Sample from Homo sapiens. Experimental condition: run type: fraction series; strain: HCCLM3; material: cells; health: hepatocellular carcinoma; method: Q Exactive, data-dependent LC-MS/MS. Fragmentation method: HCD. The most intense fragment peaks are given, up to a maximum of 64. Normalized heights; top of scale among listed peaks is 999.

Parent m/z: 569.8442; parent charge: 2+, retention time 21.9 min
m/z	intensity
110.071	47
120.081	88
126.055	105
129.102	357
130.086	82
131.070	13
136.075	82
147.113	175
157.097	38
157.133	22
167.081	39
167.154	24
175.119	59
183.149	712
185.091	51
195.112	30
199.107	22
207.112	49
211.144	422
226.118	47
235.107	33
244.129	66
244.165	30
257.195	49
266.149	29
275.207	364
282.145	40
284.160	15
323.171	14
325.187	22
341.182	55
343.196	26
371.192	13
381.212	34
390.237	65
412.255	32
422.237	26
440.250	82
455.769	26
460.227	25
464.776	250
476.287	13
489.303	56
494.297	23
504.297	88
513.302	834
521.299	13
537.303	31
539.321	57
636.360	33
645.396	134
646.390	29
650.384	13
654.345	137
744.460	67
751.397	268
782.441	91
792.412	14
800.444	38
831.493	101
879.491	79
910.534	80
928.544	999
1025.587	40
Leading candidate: LPPSVGVVDKK
P(correct): 0.99
Formula: C52H91N13O15
Bond coverage: 9 of 10
Taxon: Homo sapiens
Residues whose order the peaks leave open: G6-V7
Marked peaks:
m/z 147.113: y1
m/z 275.207: y2
m/z 390.237: y3
m/z 489.303: y4
m/z 645.396: y6
m/z 744.460: y7
m/z 831.493: y8
m/z 928.544: y9
m/z 464.776: y9++
m/z 1025.587: y10
m/z 513.302: y10++
m/z 211.144: b2
m/z 494.297: b5
m/z 650.384: b7
m/z 129.102: y1-H2O
m/z 130.086: y1-NH3
m/z 257.195: y2-H2O
m/z 910.534: y9-H2O
m/z 455.769: y9-H2O++
m/z 504.297: y10-H2O++
m/z 476.287: b5-H2O
m/z 183.149: a2
m/z 157.097: VG internal
m/z 167.081: PS-H2O internal
m/z 185.091: PS internal
m/z 195.112: PP internal
m/z 244.129: DK internal
m/z 266.149: PSV-H2O internal
m/z 282.145: PPS internal
m/z 284.160: PSV internal
m/z 341.182: PSVG internal
m/z 343.196: VDK internal
m/z 371.192: GVVD internal
m/z 381.212: PPSV internal
m/z 440.250: PSVGV internal
m/z 537.303: PPSVGV internal
m/z 539.321: PSVGVV internal